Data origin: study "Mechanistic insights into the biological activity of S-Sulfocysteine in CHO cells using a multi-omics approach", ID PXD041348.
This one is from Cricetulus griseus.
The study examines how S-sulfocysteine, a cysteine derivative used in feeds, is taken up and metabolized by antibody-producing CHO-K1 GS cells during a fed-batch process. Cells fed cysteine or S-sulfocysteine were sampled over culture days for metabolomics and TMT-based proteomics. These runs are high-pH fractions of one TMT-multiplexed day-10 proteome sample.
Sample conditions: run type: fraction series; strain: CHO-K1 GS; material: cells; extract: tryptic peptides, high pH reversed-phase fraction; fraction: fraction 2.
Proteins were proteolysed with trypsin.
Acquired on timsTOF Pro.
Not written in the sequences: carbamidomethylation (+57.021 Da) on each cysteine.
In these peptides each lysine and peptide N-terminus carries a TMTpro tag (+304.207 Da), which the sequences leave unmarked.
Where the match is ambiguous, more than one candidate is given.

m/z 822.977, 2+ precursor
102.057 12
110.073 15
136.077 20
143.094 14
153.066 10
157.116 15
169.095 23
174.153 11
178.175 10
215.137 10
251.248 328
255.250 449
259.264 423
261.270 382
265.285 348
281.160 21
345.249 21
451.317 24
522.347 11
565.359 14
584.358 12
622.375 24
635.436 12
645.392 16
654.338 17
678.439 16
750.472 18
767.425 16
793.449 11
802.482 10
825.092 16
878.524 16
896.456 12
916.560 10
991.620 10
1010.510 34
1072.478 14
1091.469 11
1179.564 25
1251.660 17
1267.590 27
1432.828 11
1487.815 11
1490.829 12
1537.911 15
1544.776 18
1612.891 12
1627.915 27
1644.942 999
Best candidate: DAYLQDLAK (0.90)
Calculated monoisotopic mass: 1643.9380 Da
Intensity explained: 33%
Bonds covered: 6 of 8
Precursor neutral mass: 1643.939 Da
Stretches of unproven order: D1-Y3
Peak annotations: parent = 1644.942; b6 = 1010.510; y1 = 451.317; Imm-Y = 136.077; y4 = 750.472; b3 = 654.338; b4 = 767.425; y5 = 878.524; y3 = 635.436; y2 = 522.347; y6 = 991.620